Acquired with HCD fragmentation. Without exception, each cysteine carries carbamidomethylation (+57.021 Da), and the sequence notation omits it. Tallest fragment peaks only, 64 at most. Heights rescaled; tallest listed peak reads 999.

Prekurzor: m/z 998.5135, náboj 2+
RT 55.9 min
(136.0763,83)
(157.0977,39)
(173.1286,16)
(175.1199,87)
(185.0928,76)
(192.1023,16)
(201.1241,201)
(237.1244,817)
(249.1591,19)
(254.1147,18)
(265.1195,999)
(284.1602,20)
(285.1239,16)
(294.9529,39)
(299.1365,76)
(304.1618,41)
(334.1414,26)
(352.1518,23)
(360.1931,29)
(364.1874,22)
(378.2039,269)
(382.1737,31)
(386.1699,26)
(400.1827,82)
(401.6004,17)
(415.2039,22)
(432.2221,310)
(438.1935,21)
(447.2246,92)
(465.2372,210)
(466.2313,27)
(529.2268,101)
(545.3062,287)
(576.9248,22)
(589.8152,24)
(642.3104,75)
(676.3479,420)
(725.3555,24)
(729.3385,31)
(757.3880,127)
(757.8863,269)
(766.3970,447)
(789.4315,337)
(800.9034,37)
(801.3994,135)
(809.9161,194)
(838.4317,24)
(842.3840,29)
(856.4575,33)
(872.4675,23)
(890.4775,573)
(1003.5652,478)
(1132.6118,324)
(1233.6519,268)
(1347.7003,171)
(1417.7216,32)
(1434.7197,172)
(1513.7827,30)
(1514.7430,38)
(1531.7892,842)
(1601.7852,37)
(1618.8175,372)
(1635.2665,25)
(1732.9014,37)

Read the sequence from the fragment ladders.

Precursor: m/z 998.5135; charge: 2+; neutral mass: 1995.012 Da.

y series, read from the C-terminus, beginning at water plus a proton (19.018):
y1 175.1199: +156.1021 = R
y2 304.1618: +129.0419 = E
y3 432.2221: +128.0603 = Q
y4 545.3062: +113.0841 = L/I
y5 676.3479: +131.0417 = M
y6 789.4315: +113.0836 = L/I
y7 890.4775: +101.0460 = T
y8 1003.5652: +113.0877 = L/I
y9 1132.6118: +129.0466 = E
y10 1233.6519: +101.0401 = T
y11 1347.7003: +114.0484 = N
y12 1434.7197: +87.0194 = S
y13 1531.7892: +97.0695 = P
y14 1618.8175: +87.0283 = S
The whole peptide (MH+) lies 377.20 above the last y ion, matching a stretch of undetermined residues

b series | from N-terminus | start H+ (1.007):
b2 265.1195: +264.1122 = a gap, perhaps T + Y
b3 378.2039: +113.0844 = L/I
b4 465.2372: +87.0333 = S

Result: [264.1122 Da]LSPSNTELTLMLQER, incomplete where a mass is shown. L stands for leucine or isoleucine, which have the same mass.

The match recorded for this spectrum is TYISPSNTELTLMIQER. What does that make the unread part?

TY weighs 264.111, for the gap of 264.1122.
Whole peptide: calculated 1994.998 Da, measured 1995.012.

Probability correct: 0.99
Peak annotations:
| m/z | ion |
|---|---|
| 175.1199 | y1 |
| 304.1618 | y2 |
| 432.2221 | y3 |
| 545.3062 | y4 |
| 676.3479 | y5 |
| 789.4315 | y6 |
| 890.4775 | y7 |
| 1003.5652 | y8 |
| 1132.6118 | y9 |
| 1233.6519 | y10 |
| 1347.7003 | y11 |
| 1434.7197 | y12 |
| 1531.7892 | y13 |
| 766.3970 | y13++ |
| 1618.8175 | y14 |
| 809.9161 | y14++ |
| 265.1195 | b2 |
| 378.2039 | b3 |
| 465.2372 | b4 |
| 872.4675 | y7-H2O |
| 1513.7827 | y13-H2O |
| 757.3880 | y13-H2O++ |
| 757.8863 | y13-NH3++ |
| 1601.7852 | y14-NH3 |
| 800.9034 | y14-H2O++ |
| 801.3994 | y14-NH3++ |
| 360.1931 | b3-H2O |
| 447.2246 | b4-H2O |
| 237.1244 | a2 |
| 157.0977 | int. SP-CO |
| 173.1286 | int. IS-CO |
| 185.0928 | int. SP |
| 201.1241 | int. IS |
| 299.1365 | int. PSN |
| 364.1874 | int. YIS |
| 386.1699 | int. SPSN |
| 400.1827 | int. PSNT |
| 529.2268 | int. PSNTE |
| 642.3104 | int. PSNTEL |
| 136.0763 | Imm-Y |